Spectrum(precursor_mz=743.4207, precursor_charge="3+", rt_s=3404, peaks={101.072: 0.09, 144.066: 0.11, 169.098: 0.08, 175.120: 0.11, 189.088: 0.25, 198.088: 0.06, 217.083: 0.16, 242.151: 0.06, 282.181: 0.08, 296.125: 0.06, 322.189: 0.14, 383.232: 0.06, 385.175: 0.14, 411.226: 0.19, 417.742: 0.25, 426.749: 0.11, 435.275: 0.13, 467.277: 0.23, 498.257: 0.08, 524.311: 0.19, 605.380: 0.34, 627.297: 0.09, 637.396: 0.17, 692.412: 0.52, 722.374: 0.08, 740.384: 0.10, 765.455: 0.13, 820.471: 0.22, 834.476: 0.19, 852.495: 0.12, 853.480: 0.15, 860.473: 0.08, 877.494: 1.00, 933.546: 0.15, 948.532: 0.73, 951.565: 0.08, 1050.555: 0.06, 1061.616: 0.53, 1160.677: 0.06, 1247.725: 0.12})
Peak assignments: 175.120 [y(1) +R] | 322.189 [y(2) +F] | 435.275 [y(3) +L] | 605.380 [y(5) +GL] | 692.412 [y(6) +S] | 820.471 [y(7) +Q] | 877.494 [y(8) +G] | 948.532 [y(9) +A] | 1061.616 [y(10) +L] | 1160.677 [y(11) +V] | 1247.725 [y(12) +S] | 217.083 [b(2) +DT] | 385.175 [b(4) +PA] | 498.257 [b(5) +L] | 627.297 [b(6) +E] | 740.384 [b(7) +L] | 860.473 [y(8)-NH3] | 296.125 [b(3)-H2O] | 722.374 [b(7)-H2O] | 1050.555 [b(10)-H2O] | 189.088 [a(2)] | 169.098 [int PA] | 242.151 [int LQ] | 282.181 [int PAL] | 383.232 [int TPAL] | 411.226 [int PALE] | 524.311 [int PALEL] | 637.396 [int PALELL] | 101.072 [immonium Q]
Peptide: DTPALELLQSVLAGQSGLLFR (high)
Calculated monoisotopic mass: 2227.2212 Da
Precursor mass error: +8.5 ppm
Cleavages seen: 16 of 20
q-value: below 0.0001
Protein's organism: Nitratidesulfovibrio vulgaris
Stretches of unproven order: D1-T2, P3-A4, L8-Q9, G17-L18

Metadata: Species listed for the study: Nitratidesulfovibrio vulgaris str. Hildenborough and Methanococcus maripaludis S2. Experimental condition: material: whole cells; medium: CCMA medium, anaerobic, 37 °C; time: stationary phase. Proteolysis: trypsin. The mass spectrometer used was Orbitrap Exploris 480, with HCD as the fragmentation method.